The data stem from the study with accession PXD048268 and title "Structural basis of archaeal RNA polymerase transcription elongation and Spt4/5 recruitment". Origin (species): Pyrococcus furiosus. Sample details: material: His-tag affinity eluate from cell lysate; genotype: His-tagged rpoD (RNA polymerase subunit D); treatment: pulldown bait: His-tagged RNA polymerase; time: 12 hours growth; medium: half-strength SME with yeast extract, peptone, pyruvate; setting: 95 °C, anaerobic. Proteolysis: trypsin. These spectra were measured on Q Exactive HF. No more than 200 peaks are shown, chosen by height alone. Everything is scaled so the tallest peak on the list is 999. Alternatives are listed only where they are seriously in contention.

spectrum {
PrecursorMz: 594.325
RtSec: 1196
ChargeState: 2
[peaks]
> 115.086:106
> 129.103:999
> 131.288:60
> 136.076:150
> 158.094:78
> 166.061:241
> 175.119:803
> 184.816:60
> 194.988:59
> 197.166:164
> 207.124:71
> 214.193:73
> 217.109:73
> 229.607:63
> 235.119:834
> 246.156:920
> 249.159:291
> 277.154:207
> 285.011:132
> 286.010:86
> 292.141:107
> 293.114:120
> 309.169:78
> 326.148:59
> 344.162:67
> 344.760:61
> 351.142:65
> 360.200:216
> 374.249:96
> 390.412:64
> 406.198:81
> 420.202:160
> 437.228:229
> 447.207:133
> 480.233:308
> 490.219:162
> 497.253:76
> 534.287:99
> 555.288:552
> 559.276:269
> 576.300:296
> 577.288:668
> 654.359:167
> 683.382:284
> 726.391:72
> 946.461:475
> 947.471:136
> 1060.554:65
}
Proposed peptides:
* KIYEVPPDAR (prob. 99%)
PTMs: none; Formula: C54H86N14O16; Monoisotopic mass: 1186.6346 Da; Neutral mass: 1186.635 Da; Order not fixed by the main ion series: K1-I2, Y3-E4, P6-D8
Peaks accounted for:
y1 175.119
y2 246.156
y5 555.288
y6 654.359
y8 946.461
b4 534.287
y1-NH3 158.094
a2 214.193
internal-IYE 406.198
Imm-Y 136.076
y8 13C 947.471